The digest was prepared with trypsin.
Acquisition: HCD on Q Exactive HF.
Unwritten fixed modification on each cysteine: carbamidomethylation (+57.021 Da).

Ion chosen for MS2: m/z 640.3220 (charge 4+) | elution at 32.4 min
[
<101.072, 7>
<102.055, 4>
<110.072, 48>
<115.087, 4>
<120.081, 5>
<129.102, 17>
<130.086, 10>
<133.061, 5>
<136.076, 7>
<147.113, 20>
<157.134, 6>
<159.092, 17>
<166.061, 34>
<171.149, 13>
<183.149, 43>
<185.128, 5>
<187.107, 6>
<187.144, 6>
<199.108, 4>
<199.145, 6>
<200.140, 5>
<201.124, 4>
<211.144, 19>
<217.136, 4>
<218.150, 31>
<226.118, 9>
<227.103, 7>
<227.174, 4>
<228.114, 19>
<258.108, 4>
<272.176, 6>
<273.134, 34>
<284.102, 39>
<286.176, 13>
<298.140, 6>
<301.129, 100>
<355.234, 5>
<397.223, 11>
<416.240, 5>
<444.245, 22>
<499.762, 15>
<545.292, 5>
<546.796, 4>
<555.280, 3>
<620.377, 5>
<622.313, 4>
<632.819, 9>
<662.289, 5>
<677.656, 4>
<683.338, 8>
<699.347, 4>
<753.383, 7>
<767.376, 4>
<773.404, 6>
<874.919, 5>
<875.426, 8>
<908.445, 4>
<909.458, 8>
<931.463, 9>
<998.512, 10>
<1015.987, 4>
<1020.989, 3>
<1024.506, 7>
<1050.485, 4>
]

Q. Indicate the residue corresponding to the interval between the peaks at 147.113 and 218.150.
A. Gap of 71.037 observed, consistent with residue mass 71.037 for alanine (A).

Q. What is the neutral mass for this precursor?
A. Applying (m/z − 1.00728) × 4 yields 2557.259 Da.

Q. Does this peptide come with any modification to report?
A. No, nothing to report.

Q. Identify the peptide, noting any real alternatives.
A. YHPIWLNTHFNHPQEVTPEAK - 99%

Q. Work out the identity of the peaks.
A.
147.113 → y1
218.150 → y2
444.245 → y4
545.292 → y5
773.404 → y7
998.512 → y9
499.762 → y9^2
767.376 → y13^2
874.919 → y15^2
931.463 → y16^2
1024.506 → y17^2
683.338 → y17^3
753.383 → y19^3
301.129 → b2
129.102 → y1-H2O
130.086 → y1-NH3
200.140 → y2-H2O
201.124 → y2-NH3
1015.987 → y17-NH3^2
273.134 → a2
183.149 → internal PI-CO
199.108 → internal TP
211.144 → internal PI
226.118 → internal PQ
227.103 → internal PE
258.108 → internal QE
298.140 → internal PEA
397.223 → internal PIW
555.280 → internal PQEVT
101.072 → imm(Q)
102.055 → imm(E)
110.072 → imm(H)
120.081 → imm(F)
136.076 → imm(Y)
159.092 → imm(W)
875.426 → y15^2+i

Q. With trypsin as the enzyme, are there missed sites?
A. Count: 0.

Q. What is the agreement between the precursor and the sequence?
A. A theoretical m/z of 640.3198 puts the error at +3.4 ppm.

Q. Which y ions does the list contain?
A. y1, y2, y4, y5, y7, y9, y13, y15, y16, y17 and y19.

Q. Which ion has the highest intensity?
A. m/z 301.129 = b2; the first 2 residues (YH), charge 1+.